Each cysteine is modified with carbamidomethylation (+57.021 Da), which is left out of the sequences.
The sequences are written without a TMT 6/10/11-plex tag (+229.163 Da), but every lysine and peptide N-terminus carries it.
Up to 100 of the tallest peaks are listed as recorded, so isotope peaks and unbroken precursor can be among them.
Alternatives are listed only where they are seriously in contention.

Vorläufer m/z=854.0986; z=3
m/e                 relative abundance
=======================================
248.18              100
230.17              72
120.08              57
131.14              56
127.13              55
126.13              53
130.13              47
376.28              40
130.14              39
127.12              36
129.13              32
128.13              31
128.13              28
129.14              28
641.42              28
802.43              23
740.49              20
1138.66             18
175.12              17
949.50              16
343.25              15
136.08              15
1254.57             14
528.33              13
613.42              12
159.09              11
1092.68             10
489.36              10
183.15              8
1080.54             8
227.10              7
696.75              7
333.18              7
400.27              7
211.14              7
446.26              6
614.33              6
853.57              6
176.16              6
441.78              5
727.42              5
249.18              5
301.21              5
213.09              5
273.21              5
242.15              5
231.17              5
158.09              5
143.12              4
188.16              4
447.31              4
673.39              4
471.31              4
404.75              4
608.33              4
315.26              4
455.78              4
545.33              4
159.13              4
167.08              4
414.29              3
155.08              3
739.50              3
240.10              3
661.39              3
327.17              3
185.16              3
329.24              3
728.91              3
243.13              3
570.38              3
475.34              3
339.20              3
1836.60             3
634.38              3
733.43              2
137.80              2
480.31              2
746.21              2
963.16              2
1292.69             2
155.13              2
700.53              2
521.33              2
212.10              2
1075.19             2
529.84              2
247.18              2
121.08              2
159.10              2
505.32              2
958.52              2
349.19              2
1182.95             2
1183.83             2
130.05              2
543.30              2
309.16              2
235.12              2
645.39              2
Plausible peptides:
1. LAMQEFMILPTGASSFTEAMR - fairly confident
Elemental formula: C110[13C]4H183N26[15N]O33S3; Calculated monoisotopic mass: 2559.2738 Da; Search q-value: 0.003; Measured neutral mass: 2559.274 Da
Fragment matches: whole tag (230.17); imm(F) (120.08); reporter (131.14); reporter (127.13); reporter (126.13); reporter (130.13); reporter (130.14); reporter (127.12); reporter (129.13); reporter (128.13); reporter (128.13); reporter (129.14); b5 (802.43); y1 (175.12); b6 (949.50); b1 (343.25); y12 (1254.57); b7 (1080.54); whole tag isotope (231.17); y1-NH3 (158.09); b4 (673.39); a1 (315.26); b3 (545.33); b2 (414.29); int PTGA (327.17); imm(F) isotope (121.08); a4 (645.39)

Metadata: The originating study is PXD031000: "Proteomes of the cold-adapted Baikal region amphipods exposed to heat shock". The study compares the proteome response to acute heat shock in three amphipod species, two cold-adapted endemics and one widespread Holarctic species. Animals acclimated at 6 °C were exposed to 24.6 °C or kept at 6 °C for 24 h, with additional pre-exposure controls and a pooled reference, multiplexed by TMT 10-plex labelling. Cleaved with trypsin. For these measurements the instrument was Q Exactive. Fragment peaks have been charge-reduced to 1+ wherever their charge could be determined.